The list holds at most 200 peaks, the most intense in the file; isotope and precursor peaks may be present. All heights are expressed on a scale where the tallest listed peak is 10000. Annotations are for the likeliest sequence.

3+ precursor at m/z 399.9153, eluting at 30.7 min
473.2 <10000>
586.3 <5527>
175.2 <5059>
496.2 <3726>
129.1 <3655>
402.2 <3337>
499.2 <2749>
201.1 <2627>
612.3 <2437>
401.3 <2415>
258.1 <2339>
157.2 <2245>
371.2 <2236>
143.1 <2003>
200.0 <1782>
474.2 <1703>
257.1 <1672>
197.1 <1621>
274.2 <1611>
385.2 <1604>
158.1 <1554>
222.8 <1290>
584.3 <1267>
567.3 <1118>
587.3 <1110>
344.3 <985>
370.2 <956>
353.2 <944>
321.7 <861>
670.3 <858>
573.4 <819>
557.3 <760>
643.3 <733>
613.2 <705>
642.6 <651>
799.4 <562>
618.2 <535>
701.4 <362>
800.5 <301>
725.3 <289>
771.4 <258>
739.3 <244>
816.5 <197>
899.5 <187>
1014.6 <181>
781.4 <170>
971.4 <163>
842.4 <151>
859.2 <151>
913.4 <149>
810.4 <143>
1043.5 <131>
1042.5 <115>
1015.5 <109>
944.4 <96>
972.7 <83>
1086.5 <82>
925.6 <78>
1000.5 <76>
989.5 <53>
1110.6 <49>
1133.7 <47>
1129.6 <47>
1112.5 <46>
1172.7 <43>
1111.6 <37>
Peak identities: y1 (175.2); y2-NH3 (257.1); y2 (274.2); b3-NH3 (353.2); b3 (370.2); y3-NH3 (385.2); y3 (402.2); y4 (473.2); y4 isotope (474.2); b4 (499.2); y5 (586.3); y5 isotope (587.3); b5 (612.3); b5 isotope (613.2); b6 (725.3)
Interpretation: KIQEILAQVR (99%)
Modified residues: none
Molecular formula: C53H96N16O15
Calculated mass: 1196.7241 Da
Explained intensity: 50%
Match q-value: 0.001
Precursor neutral mass: 1196.724 Da

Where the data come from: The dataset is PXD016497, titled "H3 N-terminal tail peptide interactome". Organism: Xenopus laevis. Proteins were subjected to digestion with trypsin. The mass spectrometer used was Orbitrap Fusion, with HCD as the fragmentation method. Expect fragment mass errors of up to 0.5 m/z.